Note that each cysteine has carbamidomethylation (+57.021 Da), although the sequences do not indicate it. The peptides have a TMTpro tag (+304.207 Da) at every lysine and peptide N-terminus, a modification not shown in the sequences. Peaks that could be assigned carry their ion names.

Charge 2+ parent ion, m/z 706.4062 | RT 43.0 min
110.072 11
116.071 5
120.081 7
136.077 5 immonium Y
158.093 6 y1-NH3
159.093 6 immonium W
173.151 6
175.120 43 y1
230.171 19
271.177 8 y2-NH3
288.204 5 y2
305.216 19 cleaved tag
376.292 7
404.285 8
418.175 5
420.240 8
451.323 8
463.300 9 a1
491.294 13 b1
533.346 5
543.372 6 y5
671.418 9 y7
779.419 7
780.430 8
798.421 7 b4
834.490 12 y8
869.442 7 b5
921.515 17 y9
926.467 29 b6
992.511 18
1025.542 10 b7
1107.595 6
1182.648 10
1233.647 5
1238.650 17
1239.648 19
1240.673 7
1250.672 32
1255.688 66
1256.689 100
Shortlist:
#1 WSYGAGVVLR [confident]
Modifications: only the fixed ones
Formula: C60[13C]7H103N15[15N]2O16
Monoisotopic mass: 1410.7944 Da
Intensity explained: 36%
Backbone bonds with an ion: 9 of 9
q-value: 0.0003
Protein: Sorting and assembly machinery component 50 homolog (Samm50, Q8BGH2)
Protein's organism: Mus musculus
Observed mass: 1410.798 Da

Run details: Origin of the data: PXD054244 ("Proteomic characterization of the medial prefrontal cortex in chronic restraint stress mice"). The sample comes from Mus musculus. Sample details: material: medial prefrontal cortex. Cleavage enzyme: trypsin. The instrument used was Orbitrap Fusion Lumos.